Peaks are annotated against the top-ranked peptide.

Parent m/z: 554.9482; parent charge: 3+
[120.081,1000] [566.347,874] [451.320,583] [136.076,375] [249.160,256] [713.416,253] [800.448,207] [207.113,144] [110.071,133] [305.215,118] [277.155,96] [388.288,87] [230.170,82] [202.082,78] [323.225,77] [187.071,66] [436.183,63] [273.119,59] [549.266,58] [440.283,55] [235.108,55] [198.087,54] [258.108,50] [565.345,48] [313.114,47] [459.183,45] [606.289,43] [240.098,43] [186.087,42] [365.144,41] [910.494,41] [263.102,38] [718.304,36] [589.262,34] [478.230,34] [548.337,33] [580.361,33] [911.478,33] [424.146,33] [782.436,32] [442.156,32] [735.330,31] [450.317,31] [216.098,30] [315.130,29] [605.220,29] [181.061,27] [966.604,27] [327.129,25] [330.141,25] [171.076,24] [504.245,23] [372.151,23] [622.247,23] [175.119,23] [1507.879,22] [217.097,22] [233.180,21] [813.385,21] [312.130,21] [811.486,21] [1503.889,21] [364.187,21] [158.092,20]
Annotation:
120.08 → imm. F
136.08 → imm. Y
158.09 → internal NA-CO
186.09 → internal NA
187.07 → internal GE
198.09 → internal QS-H2O
202.08 → internal SN
207.11 → internal SF-CO
216.10 → internal QS
217.10 → internal SF-H2O
235.11 → internal SF
240.10 → internal EQ-H2O
249.16 → a2+
258.11 → internal EQ
263.10 → internal FD
273.12 → internal SNA
277.16 → b2+
305.22 → whole tag
315.13 → internal GEQ
330.14 → internal SNAG
364.19 → b3+
365.14 → internal YSN
372.15 → internal NAGE
436.18 → internal YSNA
451.32 → y1+
478.23 → b4+
548.34 → y2-H2O+
549.27 → b5+
566.35 → y2+
589.26 → b6-NH3+
606.29 → b6+
713.42 → y3+
718.30 → b7-NH3+
735.33 → b7+
782.44 → y4-H2O+
800.45 → y4+
910.49 → y5-H2O+
911.48 → y5-NH3+
Interpretation: IYSNAGEQSFDK(tmtpro)
Est. probability: 99%
Monoisotopic mass: 1661.8222 Da | Precursor mass error: +0.4 ppm | Backbone bonds with an ion: 10 of 11 | Protein match: Metabotropic glutamate receptor 5 (Grm5, P31424) | Location: 247-258 | Taxon: Rattus norvegicus

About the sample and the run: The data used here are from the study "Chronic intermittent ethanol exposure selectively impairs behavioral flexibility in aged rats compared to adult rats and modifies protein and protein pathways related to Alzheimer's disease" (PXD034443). The sample is from Rattus norvegicus. Sample conditions: material: hippocampus; time: young adult (8 weeks old at start); tmt mix: ethanol gavage and water gavage rats; fraction: 14. Proteolysis was carried out with trypsin. What were the spectra measured on? Q Exactive HF.